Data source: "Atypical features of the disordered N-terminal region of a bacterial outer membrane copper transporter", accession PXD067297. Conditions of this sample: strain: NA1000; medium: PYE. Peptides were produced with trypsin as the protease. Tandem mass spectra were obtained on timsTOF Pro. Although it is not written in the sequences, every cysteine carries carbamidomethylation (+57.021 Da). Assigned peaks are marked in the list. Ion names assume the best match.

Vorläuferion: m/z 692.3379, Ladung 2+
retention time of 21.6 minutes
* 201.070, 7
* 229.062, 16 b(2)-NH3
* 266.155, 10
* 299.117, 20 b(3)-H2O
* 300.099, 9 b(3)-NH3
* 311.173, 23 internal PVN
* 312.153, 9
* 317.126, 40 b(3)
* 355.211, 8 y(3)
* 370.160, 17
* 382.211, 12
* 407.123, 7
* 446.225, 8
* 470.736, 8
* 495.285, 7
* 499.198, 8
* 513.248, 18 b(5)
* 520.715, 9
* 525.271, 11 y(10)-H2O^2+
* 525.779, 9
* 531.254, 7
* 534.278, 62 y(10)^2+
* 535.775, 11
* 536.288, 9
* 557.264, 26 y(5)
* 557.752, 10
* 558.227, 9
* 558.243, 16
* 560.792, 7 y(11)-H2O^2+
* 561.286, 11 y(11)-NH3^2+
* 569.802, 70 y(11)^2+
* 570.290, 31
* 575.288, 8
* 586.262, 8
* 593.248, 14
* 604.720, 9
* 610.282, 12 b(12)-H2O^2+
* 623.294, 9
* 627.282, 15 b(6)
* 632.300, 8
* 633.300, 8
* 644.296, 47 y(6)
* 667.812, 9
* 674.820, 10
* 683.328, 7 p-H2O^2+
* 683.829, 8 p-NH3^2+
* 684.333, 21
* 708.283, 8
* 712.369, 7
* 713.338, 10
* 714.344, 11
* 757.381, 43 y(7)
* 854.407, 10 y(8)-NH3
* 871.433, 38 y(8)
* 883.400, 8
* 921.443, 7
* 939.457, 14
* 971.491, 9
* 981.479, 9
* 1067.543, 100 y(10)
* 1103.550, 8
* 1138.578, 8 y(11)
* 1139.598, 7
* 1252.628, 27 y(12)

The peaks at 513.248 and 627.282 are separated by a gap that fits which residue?
The match is asparagine (N): gap 114.034, residue mass 114.043.

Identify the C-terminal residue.
Lysine [K].

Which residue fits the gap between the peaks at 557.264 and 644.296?
Spacing 87.032 -> serine (S), residue mass 87.032.

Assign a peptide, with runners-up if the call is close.
MNAPVNLSSDAHK, probability 99%

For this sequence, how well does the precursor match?
With a calculated m/z of 692.3379, the error comes to 0.0 ppm.

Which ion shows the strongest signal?
Peak m/z 1067.543 -> y(10): the last 10 residues (PVNLSSDAHK), charge 1+.